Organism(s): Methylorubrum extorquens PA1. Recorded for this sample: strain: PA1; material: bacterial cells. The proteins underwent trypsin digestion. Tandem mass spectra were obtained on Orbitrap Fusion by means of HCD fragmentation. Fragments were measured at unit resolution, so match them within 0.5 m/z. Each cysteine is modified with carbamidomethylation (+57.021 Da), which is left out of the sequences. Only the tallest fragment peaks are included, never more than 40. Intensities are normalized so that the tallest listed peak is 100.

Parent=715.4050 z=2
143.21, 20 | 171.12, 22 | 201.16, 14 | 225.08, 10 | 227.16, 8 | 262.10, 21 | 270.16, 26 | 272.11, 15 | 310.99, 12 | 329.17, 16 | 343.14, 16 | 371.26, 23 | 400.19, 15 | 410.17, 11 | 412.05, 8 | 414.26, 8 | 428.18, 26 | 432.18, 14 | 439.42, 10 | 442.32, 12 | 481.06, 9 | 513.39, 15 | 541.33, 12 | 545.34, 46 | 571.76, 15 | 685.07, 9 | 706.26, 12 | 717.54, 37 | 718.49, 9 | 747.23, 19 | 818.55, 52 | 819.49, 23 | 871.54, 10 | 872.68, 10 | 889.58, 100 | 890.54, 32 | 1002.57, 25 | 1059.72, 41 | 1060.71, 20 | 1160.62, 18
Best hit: GIVTGIATGDLGISR
Estimated confidence: very high, 99%
Mods: none | Chemical formula: C61H108N18O21 | Calculated monoisotopic mass: 1428.7936 Da | Error: +1.3 ppm | Explained intensity: 80%
Marked peaks: 262.10 y2, 432.18 y4, 545.34 y5, 717.54 y7, 818.55 y8, 889.58 y9, 1002.57 y10, 1059.72 y11, 1160.62 y12, 171.12 b2, 270.16 b3, 371.26 b4, 428.18 b5, 541.33 b6, 414.26 y4-H2O, 871.54 y9-H2O, 410.17 b5-H2O, 143.21 a2, 343.14 a4, 400.19 a5, 513.39 a6, 706.26 precursor-H2O^2, 718.49 y7 iso1, 819.49 y8 iso1, 890.54 y9 iso1, 1060.71 y11 iso1